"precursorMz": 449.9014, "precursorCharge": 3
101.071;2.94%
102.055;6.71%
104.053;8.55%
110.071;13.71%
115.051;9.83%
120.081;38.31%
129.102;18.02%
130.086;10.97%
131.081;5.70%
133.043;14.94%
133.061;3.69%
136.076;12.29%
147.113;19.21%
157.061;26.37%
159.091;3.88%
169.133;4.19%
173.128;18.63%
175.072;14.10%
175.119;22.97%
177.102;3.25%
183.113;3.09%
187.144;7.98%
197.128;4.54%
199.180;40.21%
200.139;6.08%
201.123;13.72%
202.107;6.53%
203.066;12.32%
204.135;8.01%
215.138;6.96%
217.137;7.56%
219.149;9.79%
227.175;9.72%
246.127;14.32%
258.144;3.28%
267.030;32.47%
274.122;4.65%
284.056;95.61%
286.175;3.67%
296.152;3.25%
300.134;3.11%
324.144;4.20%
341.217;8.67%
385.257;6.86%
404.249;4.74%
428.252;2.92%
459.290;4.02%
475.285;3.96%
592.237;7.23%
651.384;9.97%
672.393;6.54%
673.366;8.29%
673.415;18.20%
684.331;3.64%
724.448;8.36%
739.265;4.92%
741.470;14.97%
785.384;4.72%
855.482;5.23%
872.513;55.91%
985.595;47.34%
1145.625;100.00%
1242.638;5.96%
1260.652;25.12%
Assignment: SDC(+57.02)LMSLRPIR
Match confidence: confident
Mods: carbamidomethylation on C3
Theoretical neutral mass: 1346.6799 Da
Species: Danio rerio
Observed mass: 1346.682 Da
Order not shown by the fragments: S6-R8, P9-I10
Ion assignments:
104.05,imm. M
133.04,imm. C(cam)
175.07,a2
175.12,y1
203.07,b2
385.26,y3
724.45,y6-NH3
741.47,y6
855.48,y7-NH3
872.51,y7
985.60,y8
1145.63,y9
1242.64,y10-H2O
1260.65,y10

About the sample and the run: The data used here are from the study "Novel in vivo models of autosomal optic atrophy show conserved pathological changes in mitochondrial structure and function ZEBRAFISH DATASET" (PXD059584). The sample was prepared from Danio rerio. Conditions of this sample: material: larval heads. The protease used was trypsin. What were the spectra measured on? Q Exactive. Fragment peaks have been charge-reduced to 1+ wherever their charge could be determined.